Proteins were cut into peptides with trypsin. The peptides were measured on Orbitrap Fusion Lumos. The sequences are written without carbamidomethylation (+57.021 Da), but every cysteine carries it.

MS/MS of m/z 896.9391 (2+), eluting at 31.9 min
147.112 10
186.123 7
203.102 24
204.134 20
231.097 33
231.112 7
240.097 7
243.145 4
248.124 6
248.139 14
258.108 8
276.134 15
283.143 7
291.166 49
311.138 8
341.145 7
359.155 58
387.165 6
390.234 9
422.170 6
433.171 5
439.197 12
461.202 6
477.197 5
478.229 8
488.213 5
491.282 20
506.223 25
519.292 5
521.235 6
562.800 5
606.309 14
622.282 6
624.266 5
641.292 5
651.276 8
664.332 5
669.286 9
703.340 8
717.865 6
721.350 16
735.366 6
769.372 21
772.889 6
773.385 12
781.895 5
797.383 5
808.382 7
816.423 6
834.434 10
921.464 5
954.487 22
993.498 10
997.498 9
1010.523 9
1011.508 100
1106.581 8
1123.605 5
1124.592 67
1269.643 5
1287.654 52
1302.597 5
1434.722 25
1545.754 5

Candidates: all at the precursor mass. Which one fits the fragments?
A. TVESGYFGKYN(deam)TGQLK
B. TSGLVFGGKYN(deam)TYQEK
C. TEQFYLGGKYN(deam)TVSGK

Candidate C. b and y ions matched in the spectrum: 1 for A, 2 for B and 20 for C.

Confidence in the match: 0.99
Peak annotations:
- 1011.508: y10
- 1124.592: y11
- 359.155: b3
- 1287.654: y12
- 291.166: y3
- 231.097: b2
- 1434.722: y13
- 506.223: b4
- 203.102: a2
- 954.487: y9
- 769.372: y7
- 491.282: y5
- 204.134: y2
- 276.134: QF internal
- 606.309: y6
- 248.139: QF-CO internal
- 773.385: y14-NH3++
- 439.197: QFY internal
- 147.112: y1
- 993.498: y10-H2O
- 390.234: y4
- 669.286: b5
- 478.229: a4
- 311.138: FY internal
- 1106.581: y11-H2O
- 651.276: b5-H2O
- 258.108: EQ internal
- 283.143: FY-CO internal
- 186.123: y2-H2O
- 341.145: b3-H2O
- 240.097: EQ-H2O internal
- 772.889: y14-H2O++
- 717.865: y13++
- 488.213: b4-H2O
- 1269.643: y12-H2O
- 1545.754: y14-NH3
- 1302.597: b11
- 562.800: y11++
- 641.292: a5
- 781.895: y14++
- 243.145: GGK internal